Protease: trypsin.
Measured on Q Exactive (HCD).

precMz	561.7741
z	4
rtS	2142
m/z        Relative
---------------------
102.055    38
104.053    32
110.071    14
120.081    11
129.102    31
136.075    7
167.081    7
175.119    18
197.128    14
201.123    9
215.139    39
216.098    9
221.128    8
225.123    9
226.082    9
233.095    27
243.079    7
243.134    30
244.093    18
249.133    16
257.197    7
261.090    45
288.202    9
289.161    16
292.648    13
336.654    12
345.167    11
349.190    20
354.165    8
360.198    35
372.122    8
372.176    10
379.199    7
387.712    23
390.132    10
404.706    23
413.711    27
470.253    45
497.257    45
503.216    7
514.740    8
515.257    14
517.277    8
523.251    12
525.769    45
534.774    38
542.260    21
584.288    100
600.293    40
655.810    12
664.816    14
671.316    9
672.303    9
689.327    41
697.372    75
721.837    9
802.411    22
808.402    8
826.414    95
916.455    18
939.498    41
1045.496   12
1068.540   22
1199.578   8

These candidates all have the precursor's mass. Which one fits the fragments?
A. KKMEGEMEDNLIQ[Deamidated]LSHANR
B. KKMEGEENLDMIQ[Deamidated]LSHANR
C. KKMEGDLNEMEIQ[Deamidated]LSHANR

C
Matched ions (b and y): 16 for A, 16 for B and 28 for C.

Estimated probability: 0.99
Identified fragments:
175.12,y1
289.16,y2
360.20,y3
497.26,y4
249.13,y4 2+
584.29,y5
292.65,y5 2+
697.37,y6
349.19,y6 2+
826.41,y7
413.71,y7 2+
939.50,y8
470.25,y8 2+
1068.54,y9
534.77,y9 2+
1199.58,y10
600.29,y10 2+
664.82,y11 2+
721.84,y12 2+
257.20,b2
129.10,b2 2+
517.28,b4
689.33,b6
345.17,b6 2+
802.41,b7
916.46,b8
1045.50,b9
523.25,b9 2+
808.40,y7-H2O
404.71,y7-H2O 2+
525.77,y9-H2O 2+
655.81,y11-H2O 2+
671.32,b6-H2O
672.30,b6-NH3
336.65,b6-NH3 2+
514.74,b9-NH3 2+
201.12,int. LS
215.14,int. EI-CO
216.10,int. NE-CO
225.12,int. EI-H2O
226.08,int. NE-H2O
233.10,int. ME-CO
243.08,int. ME-H2O
243.13,int. EI
244.09,int. NE
261.09,int. ME
354.17,int. EIQ[Deamidated]-H2O
372.12,int. EME-H2O
372.18,int. EIQ[Deamidated]
390.13,int. EME
503.22,int. EMEI
102.06,Imm-E
104.05,Imm-M
110.07,Imm-H